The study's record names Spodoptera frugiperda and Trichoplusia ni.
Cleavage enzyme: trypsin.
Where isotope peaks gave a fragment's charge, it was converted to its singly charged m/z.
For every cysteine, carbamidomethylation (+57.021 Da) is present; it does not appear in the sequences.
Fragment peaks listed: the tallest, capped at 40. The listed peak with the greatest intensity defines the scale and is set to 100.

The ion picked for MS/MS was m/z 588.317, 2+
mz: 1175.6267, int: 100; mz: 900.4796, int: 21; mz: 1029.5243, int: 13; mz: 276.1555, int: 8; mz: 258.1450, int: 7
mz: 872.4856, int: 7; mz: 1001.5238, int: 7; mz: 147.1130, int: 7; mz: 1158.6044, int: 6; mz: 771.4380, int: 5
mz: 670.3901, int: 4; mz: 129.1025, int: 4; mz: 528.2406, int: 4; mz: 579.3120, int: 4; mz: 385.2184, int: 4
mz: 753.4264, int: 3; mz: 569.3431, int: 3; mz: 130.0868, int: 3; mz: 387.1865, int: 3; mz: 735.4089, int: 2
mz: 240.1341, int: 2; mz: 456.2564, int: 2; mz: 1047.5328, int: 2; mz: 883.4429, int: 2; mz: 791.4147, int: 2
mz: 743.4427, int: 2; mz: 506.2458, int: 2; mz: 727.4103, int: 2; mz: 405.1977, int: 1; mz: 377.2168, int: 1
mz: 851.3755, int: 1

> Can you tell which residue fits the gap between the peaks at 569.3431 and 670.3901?
With a residue mass of 101.0477, threonine (T) matches the gap of 101.0470.

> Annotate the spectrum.
y1 +K (147.1130) | y2 +E (276.1555) | y3 +E (405.1977) | y4 +T (506.2458) | y7 +ALT (791.4147) | b3 +RLD (385.2184) | b4 +A (456.2564) | b5 +L (569.3431) | b6 +T (670.3901) | b7 +T (771.4380) | b8 +E (900.4796) | b9 +E (1029.5243) | y1-H2O (129.1025) | y1-NH3 (130.0868) | y2-H2O (258.1450) | y3-H2O (387.1865) | y9-H2O (1001.5238) | b7-H2O (753.4264) | b7-H2O 2+ (377.2168) | a7 (743.4427) | a8 (872.4856) | p-H2O 2+ (579.3120) | p (1175.6267)

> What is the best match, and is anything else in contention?
RLDALTTEEK - 0.99

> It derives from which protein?
SFRICE_010375 (SFRICE_010375, A0A2H1VGS1, Spodoptera frugiperda), residues 223 to 232 (other genes whose proteins hold it: 2).

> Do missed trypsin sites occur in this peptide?
The enzyme failed to cut after R1, giving a count of 1.

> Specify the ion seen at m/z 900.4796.
m/z 900.4796, ion b8, the first 8 residues (RLDALTTE), charge 1+.

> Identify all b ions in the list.
b3, b4, b5, b6, b7, b8 and b9.